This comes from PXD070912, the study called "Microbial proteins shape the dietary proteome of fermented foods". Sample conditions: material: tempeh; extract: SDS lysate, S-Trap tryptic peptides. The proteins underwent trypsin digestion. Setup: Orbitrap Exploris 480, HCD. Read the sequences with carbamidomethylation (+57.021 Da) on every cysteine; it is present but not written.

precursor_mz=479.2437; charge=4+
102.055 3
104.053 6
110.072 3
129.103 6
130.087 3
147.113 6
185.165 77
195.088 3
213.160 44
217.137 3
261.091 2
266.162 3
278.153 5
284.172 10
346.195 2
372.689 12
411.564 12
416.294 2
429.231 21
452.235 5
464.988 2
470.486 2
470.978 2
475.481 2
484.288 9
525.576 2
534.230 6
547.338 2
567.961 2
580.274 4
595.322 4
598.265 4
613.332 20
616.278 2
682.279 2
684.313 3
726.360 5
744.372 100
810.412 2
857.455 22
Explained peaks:
y3	416.29
y4	547.34
y10(3+)	411.56
y15(4+)	464.99
b2	195.09
b6	682.28
b12(2+)	684.31
immonium E	102.06
immonium M	104.05
immonium H	110.07
Candidate peptides: {"GHEDKDARDTLEMIKR": 0.90}
Chemical formula: C78H132N26O28S; Calculated mass: 1912.9425 Da; Mass error: +1.7 ppm; Bond coverage: 5 of 15; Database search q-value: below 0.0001; Order not shown by the fragments: E3-D6, A7-E12, I14-R16
Probable second peptide in the scan: VLMESIHK (2+), giving y1 147.11, b2 213.16, y2 284.17, y4 484.29, y5 613.33, y6 744.37, y7 857.46